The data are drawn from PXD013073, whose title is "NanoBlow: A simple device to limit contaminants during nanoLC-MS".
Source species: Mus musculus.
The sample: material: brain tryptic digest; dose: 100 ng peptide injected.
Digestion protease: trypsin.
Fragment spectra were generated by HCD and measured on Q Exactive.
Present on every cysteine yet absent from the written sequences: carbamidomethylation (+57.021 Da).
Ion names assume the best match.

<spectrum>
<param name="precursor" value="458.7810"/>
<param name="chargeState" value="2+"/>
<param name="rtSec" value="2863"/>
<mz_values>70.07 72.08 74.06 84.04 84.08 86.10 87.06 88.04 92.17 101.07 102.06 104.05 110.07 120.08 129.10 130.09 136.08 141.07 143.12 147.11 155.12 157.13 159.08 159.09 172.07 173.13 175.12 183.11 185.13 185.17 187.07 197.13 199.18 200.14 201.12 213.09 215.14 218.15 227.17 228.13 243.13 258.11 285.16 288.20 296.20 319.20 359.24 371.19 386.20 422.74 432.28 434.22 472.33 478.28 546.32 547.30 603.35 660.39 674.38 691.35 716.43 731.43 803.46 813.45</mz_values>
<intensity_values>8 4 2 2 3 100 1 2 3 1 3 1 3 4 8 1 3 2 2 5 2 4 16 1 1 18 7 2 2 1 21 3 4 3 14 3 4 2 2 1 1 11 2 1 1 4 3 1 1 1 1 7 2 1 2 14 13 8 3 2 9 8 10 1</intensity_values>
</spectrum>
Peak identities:
  74.06 Imm-T
  84.08 Imm-K-NH3
  86.10 Imm-L/I
  87.06 Imm-N
  129.10 y1-H2O
  130.09 y1-NH3
  147.11 y1
  172.07 internal GN
  173.13 a2
  183.11 b2-H2O
  197.13 internal IT-H2O
  200.14 y2-H2O
  201.12 b2
  215.14 internal IT
  218.15 y2
  228.13 internal NI
  285.16 internal IGN
  296.20 b3-H2O
  319.20 y3
  386.20 internal GNIT
  432.28 y4
  546.32 y5
  603.35 y6
  716.43 y7
  803.46 y8
Plausible peptides: {"LSIGNITAK": 0.99}
Mods: none | Formula: C40H73N11O13 | Explained intensity: 56% | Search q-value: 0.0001 | Taxon: Mus musculus | Order taken from the database: none